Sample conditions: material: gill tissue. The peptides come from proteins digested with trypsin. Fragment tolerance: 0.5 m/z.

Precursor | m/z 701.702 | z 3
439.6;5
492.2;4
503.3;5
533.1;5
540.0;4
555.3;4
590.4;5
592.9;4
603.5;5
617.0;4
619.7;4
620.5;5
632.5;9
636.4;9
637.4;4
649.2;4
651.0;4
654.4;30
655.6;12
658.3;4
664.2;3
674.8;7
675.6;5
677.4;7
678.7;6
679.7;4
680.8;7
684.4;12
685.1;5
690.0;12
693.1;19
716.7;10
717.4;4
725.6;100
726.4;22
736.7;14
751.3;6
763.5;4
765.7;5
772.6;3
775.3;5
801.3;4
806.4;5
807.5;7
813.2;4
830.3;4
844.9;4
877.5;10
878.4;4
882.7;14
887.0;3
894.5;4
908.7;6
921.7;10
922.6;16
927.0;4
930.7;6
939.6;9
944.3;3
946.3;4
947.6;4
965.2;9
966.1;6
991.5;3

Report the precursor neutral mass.
Applying (m/z − 1.00728) × 3 yields 2102.084 Da.

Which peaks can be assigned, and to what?
503.3 is y4 | 632.5 is y5 | 763.5 is y6 | 877.5 is y7 | 725.6 is y13++ | 882.7 is y16++ | 555.3 is b5 | 654.4 is b6 | 736.7 is b14++ | 965.2 is b18++ | 636.4 is b6-H2O | 655.6 is b6 isotope | 878.4 is y7 isotope

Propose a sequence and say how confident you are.
ILLSQVPGGM(ox)LTNMESQLR - 98%

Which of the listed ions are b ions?
b5, b6, b14 and b18.

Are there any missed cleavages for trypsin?
Zero missed sites.

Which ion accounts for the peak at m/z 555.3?
The signal at m/z 555.3 corresponds to b5, namely the first 5 residues (ILLSQ), charge 1+.

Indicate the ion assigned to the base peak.
m/z 725.6, ion y13++, the last 13 residues (PGGMLTNMESQLR), charge 2+.